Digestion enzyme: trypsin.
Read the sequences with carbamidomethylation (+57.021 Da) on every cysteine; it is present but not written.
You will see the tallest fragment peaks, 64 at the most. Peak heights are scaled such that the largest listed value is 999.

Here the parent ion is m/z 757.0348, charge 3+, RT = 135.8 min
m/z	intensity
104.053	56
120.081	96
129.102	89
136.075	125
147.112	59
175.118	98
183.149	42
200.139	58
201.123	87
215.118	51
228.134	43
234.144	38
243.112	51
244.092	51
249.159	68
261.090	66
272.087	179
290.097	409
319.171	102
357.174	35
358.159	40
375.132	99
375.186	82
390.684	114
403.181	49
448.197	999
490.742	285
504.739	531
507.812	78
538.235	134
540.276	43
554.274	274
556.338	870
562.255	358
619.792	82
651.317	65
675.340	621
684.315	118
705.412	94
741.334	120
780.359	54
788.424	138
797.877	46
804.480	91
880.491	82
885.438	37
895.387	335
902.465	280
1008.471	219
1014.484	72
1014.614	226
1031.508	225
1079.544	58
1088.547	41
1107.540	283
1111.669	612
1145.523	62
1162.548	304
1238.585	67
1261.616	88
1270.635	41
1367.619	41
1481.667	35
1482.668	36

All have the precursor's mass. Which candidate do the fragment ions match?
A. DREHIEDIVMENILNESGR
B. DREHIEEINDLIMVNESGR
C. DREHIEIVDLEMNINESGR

Chosen: A (DREHIEDIVMENILNESGR). In terms of matched b and y ions, the counts are 26 for A, 7 for B and 12 for C.

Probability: 99%
Peak annotations: 104.053 -> Imm-M; 175.118 -> y(1); 200.139 -> int(NI-CO); 228.134 -> int(NI); 244.092 -> int(EN); 261.090 -> int(ME); 319.171 -> y(3); 357.174 -> int(ENI); 358.159 -> int(IED); 375.132 -> int(MEN); 390.684 -> b(6)++; 448.197 -> b(7)++; 504.739 -> b(8)++; 538.235 -> b(4); 554.274 -> b(9)++; 562.255 -> y(5); 619.792 -> b(10)++; 651.317 -> b(5); 675.340 -> y(6); 684.315 -> b(11)++; 741.334 -> b(12)++; 780.359 -> b(6); 788.424 -> y(7); 797.877 -> b(13)++; 885.438 -> y(8)-NH3; 895.387 -> b(7); 902.465 -> y(8); 1008.471 -> b(8); 1014.484 -> y(9)-NH3; 1031.508 -> y(9); 1079.544 -> a(9); 1107.540 -> b(9); 1145.523 -> y(10)-NH3; 1162.548 -> y(10); 1238.585 -> b(10); 1261.616 -> y(11); 1367.619 -> b(11); 1481.667 -> b(12); 1482.668 -> b(12) iso1